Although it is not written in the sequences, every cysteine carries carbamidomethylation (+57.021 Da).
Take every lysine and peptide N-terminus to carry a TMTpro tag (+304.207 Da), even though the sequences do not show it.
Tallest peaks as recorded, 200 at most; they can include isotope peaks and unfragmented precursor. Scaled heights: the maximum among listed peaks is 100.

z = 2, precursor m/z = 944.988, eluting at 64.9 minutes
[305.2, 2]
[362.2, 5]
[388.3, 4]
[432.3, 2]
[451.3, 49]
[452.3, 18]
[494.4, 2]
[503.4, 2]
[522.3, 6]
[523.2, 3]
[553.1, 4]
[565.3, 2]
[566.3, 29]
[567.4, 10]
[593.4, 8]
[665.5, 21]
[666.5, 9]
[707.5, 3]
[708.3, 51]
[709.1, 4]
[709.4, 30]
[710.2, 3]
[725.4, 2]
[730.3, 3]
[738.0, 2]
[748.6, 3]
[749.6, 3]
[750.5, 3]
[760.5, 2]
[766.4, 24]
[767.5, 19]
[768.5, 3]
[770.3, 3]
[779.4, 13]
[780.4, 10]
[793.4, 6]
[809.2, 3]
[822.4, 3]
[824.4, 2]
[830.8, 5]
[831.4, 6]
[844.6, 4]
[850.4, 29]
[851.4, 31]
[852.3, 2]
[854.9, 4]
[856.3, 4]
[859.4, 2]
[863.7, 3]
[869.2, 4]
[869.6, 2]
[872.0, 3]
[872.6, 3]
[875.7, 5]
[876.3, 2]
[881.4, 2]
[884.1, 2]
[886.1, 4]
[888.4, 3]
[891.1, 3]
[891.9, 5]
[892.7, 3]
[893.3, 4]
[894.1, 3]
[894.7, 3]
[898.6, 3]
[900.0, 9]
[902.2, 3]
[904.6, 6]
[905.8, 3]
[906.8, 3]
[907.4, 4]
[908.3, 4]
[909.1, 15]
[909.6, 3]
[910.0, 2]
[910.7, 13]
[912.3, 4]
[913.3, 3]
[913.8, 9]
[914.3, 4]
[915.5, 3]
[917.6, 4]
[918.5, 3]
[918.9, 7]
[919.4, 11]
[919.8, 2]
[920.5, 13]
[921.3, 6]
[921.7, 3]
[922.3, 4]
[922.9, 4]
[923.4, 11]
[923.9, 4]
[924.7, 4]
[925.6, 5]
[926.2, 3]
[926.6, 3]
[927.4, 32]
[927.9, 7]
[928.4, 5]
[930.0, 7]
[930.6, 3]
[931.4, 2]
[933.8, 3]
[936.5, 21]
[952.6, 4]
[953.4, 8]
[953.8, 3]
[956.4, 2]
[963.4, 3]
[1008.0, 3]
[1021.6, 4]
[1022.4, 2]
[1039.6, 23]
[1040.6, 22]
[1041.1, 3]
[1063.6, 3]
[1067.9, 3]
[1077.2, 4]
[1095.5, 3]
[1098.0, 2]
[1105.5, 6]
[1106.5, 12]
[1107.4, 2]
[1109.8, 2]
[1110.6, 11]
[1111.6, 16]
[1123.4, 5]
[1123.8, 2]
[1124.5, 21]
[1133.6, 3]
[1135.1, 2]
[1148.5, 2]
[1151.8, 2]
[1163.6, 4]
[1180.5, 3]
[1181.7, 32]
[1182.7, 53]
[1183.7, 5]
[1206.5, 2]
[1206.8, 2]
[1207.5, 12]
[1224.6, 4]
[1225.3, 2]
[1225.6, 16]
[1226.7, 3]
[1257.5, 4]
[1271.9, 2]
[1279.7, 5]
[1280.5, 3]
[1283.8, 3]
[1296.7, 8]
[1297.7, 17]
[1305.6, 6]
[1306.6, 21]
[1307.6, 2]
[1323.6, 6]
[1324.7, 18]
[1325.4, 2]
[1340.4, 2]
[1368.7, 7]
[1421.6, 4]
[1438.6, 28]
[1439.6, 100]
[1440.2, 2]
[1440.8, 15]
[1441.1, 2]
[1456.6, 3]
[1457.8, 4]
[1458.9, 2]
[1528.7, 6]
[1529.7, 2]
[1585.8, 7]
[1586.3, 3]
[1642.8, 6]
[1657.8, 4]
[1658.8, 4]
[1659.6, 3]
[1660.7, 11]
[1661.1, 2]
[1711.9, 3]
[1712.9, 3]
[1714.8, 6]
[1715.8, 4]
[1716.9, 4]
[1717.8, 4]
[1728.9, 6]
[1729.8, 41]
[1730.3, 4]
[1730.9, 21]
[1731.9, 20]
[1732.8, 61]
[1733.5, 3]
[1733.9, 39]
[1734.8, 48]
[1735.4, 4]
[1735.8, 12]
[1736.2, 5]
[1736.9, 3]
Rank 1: GCADAASWTVDK
Match probability: 0.99
Molecular formula: C69[13C]14H131N17[15N]4O26S
Calculated monoisotopic mass: 1887.9646 Da
Share of listed intensity explained: 25%
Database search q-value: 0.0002
Source protein: Putative integral membrane protein (KY5_3838, A0A291QBH4)
Location: 85-96
Species: Streptomyces formicae
Neutral mass: 1887.961 Da
Fragment annotation:
451.3,y1
566.3,y2
665.5,y3
766.4,y4
952.6,y5
1039.6,y6
1110.6,y7
1181.7,y8
1296.7,y9
362.2,b1
522.3,b2
708.3,b4
779.4,b5
850.4,b6
1123.4,b8
1224.6,b9
1323.6,b10
1438.6,b11
1021.6,y6-H2O
1279.7,y9-NH3
919.4,b7-H2O
1305.6,b10-H2O
565.3,a3
452.3,y1 M+1
567.4,y2 M+1
666.5,y3 M+1
1022.4,y6-H2O M+1
1280.5,y9-NH3 M+1

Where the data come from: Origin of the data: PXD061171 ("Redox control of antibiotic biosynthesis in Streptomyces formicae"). The sample is from Streptomyces formicae. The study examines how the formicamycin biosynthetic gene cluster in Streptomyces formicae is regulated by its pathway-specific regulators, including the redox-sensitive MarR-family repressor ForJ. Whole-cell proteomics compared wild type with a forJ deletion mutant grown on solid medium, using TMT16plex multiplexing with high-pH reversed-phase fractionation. The enzyme used for digestion was trypsin. The measurements used Orbitrap Eclipse as the mass spectrometer and CID for fragmentation. Expect fragment mass errors of up to 0.5 m/z.